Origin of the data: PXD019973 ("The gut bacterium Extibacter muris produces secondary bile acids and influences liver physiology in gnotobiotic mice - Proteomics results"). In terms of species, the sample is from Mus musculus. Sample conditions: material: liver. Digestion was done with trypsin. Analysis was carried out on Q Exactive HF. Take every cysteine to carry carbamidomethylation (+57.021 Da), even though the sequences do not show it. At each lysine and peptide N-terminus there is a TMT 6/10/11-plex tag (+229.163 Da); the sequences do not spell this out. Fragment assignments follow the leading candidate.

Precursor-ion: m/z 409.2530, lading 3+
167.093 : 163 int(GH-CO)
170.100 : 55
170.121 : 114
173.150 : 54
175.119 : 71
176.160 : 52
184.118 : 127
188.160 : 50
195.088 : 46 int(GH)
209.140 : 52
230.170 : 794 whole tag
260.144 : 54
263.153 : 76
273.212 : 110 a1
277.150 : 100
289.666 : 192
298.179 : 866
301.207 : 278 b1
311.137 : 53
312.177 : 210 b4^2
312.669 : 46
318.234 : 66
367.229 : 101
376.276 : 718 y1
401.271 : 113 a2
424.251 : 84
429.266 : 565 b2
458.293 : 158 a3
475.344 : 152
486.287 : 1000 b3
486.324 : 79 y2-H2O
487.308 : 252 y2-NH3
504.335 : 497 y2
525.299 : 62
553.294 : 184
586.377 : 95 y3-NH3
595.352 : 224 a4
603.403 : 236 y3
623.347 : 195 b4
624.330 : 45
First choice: AQGHVQK
Posterior probability: 99%
Elemental formula: C48[13C]8H94N14[15N]2O14
Calculated mass: 1224.7344 Da
Bonds covered: 6 of 6
Protein: NADH dehydrogenase (Ubiquinone) flavoprotein 3 (Ndufv3, Q91WP8)
Protein positions: 141-147